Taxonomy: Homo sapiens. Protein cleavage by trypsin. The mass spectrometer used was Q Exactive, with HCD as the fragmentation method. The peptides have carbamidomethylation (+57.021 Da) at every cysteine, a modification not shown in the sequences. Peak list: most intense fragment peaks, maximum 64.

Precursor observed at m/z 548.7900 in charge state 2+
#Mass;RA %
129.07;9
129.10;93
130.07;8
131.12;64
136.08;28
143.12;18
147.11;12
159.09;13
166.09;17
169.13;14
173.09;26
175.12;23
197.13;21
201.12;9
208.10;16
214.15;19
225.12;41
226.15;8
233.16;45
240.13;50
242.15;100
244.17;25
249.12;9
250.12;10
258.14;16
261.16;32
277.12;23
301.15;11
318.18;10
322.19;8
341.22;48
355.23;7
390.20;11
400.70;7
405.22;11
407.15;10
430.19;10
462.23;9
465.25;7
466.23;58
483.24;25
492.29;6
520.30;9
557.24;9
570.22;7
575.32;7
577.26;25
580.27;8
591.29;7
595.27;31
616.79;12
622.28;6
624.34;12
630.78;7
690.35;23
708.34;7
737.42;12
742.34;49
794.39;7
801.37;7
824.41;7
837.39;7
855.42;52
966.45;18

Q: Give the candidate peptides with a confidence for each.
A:
1. IQIFEKGDF	confident

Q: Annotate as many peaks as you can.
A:
166.09  y1+
214.15  a2+
225.12  b2-NH3+
242.15  b2+
301.15  int KGD
355.23  b3+
390.20  int IFE
405.22  int FEK
430.19  int EKGD
462.23  int FEKG
466.23  y4+
483.24  y8-H2O++
577.26  y5-H2O+
595.27  y5+
742.34  y6+
855.42  y7+
966.45  y8-NH3+

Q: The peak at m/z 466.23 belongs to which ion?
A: m/z 466.23 represents y4+, namely the last 4 residues (KGDF), charge 1+.

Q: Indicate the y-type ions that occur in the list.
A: y1, y4, y5, y6 and y7.

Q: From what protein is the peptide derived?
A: Gamma-crystallin S (CRYGS, P22914), residues 96 to 104.

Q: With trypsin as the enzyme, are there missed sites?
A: 1 skipped, after K6.